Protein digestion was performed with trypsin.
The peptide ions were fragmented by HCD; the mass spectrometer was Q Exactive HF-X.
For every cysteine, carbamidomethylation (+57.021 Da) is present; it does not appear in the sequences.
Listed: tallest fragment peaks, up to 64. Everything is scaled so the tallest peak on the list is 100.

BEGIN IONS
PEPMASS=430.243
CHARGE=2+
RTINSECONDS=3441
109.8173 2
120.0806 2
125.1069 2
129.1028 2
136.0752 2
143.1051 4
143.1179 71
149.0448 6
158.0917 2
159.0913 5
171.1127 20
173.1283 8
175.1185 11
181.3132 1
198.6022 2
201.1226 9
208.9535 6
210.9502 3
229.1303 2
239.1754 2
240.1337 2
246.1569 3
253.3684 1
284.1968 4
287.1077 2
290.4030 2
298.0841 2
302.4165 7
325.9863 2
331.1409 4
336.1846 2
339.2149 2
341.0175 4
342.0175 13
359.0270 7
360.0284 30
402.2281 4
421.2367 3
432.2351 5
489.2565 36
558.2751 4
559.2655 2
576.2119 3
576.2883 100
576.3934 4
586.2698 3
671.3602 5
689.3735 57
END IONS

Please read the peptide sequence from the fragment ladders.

Precursor m/z 430.243 at 2+ works out to 858.471 Da neutral mass.

The y ions, taken from the C-terminus, build up from water plus a proton (19.018):
y1 175.1185: +156.1007 = R
y2 246.1569: +71.0384 = A
y3 432.2351: +186.0782 = W
y4 489.2565: +57.0214 = G
y5 576.2883: +87.0318 = S
y6 689.3735: +113.0852 = L/I
What is left from the last y ion to MH+: 170.11 = tentatively A + V, or G + L/I, order unknown

b series, read from the N-terminus, starting from a proton (1.007):
b2 171.1127: +170.1054 = tentatively A + V, or G + L/I, order unknown
b3 284.1968: +113.0841 = L/I

So far the sequence reads <170.1054>LSGWAR, with masses in place of the unread parts. L stands for leucine or isoleucine, which have the same mass.

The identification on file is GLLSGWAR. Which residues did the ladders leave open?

- GL: calculated 170.106, observed 170.1054
Calculated mass 858.471 Da; observed 858.471 Da.

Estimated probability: 0.99
Annotation: 143.1179 [a2] | 158.0917 [y1-NH3] | 159.0913 [immonium W] | 171.1127 [b2] | 173.1283 [internal LS-CO] | 175.1185 [y1] | 201.1226 [internal LS] | 229.1303 [y2-NH3] | 246.1569 [y2] | 284.1968 [b3] | 331.1409 [internal SGW] | 336.1846 [y6-H2O++] | 421.2367 [prec-H2O++] | 432.2351 [y3] | 489.2565 [y4] | 558.2751 [y5-H2O] | 559.2655 [y5-NH3] | 576.2883 [y5] | 671.3602 [y6-H2O] | 689.3735 [y6]